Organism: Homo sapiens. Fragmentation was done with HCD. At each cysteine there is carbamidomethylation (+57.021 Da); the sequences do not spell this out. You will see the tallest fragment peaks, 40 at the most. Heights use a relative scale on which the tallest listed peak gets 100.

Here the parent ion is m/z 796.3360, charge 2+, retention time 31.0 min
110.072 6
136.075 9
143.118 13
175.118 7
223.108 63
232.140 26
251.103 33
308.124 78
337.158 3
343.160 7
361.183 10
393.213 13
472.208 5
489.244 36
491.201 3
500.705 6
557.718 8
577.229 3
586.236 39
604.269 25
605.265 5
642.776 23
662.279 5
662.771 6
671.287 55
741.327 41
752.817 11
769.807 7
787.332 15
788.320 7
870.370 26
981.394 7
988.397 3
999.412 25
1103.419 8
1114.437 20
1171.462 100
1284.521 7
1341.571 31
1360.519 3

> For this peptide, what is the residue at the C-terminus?
Arginine (R)

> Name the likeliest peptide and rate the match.
SYGIGDEEHDQEGR
Match probability: 0.99

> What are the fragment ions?
110.07  imm(H)
136.08  imm(Y)
175.12  y1
223.11  a2
232.14  y2
251.10  b2
308.12  b3
343.16  internal-GIGD
361.18  y3
472.21  y4-NH3
489.24  y4
491.20  y8-H2O²⁺
557.72  y9²⁺
577.23  y10-H2O²⁺
586.24  y10²⁺
604.27  y5
642.78  y11²⁺
662.28  y12-H2O²⁺
662.77  y12-NH3²⁺
671.29  y12²⁺
741.33  y6
752.82  y13²⁺
787.33  p-H2O²⁺
870.37  y7
981.39  y8-H2O
988.40  b9
999.41  y8
1103.42  b10
1114.44  y9
1171.46  y10
1341.57  y12
1360.52  b12

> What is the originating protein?
DNA repair nuclease/redox regulator APEX1 (APEX1, P27695), residues 143 to 156.

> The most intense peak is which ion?
At m/z 1171.462: y10, corresponding to the last 10 residues (GDEEHDQEGR), charge 1+.